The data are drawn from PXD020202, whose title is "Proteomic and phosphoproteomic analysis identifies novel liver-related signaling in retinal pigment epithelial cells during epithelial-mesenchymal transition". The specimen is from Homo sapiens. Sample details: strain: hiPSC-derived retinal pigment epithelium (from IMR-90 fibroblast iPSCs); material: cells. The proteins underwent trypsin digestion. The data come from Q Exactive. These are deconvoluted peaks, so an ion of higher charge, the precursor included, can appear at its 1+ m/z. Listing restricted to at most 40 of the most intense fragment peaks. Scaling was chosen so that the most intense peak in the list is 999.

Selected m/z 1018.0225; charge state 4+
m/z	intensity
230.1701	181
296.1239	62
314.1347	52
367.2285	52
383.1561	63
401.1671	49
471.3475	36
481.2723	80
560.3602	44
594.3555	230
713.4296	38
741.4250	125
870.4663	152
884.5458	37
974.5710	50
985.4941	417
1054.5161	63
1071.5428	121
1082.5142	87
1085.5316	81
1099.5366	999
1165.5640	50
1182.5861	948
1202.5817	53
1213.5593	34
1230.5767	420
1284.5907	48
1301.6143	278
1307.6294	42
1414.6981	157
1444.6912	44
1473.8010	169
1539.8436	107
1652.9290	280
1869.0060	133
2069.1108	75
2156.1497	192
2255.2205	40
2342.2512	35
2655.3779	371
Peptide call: (+229.16)-HNLFEDNMALPSESVSSLTDLK(+229.16)PPTGSNQASPAR [0.99]
PTMs: a TMT 6/10/11-plex tag on the N-terminus and a TMT 6/10/11-plex tag on K22
Formula: C169[13C]8H284N46[15N]2O59S
Theoretical neutral mass: 4068.0628 Da
Error: -0.5 ppm
Matched intensity: 92%
Bonds covered: 19 of 33
Observed mass: 4068.061 Da
Interpreted peaks: 1085.53: y11, 1182.59: y12 +P, 1539.84: y13 +K(+229.16), 1652.93: y14 +L, 1869.01: y16 +TD, 2069.11: y18 +SL, 2156.15: y19 +S, 2255.22: y20 +V, 2342.25: y21 +S, 2655.38: y24 +PSE, 367.23: b1 +(+229.16)-H, 481.27: b2 +N, 594.36: b3 +L, 741.43: b4 +F, 870.47: b5 +E, 985.49: b6 +D, 1099.54: b7 +N, 1230.58: b8 +M, 1301.61: b9 +A, 1414.70: b10 +L, 1165.56: y12-NH3, 1082.51: b7-NH3, 1213.56: b8-NH3, 1284.59: b9-NH3, 713.43: a4, 1071.54: a7, 1202.58: a8, 296.12: int. PSE-H2O, 314.13: int. PSE, 401.17: int. PSES, 471.35: int. LK(+229.16), 230.17: cleaved tag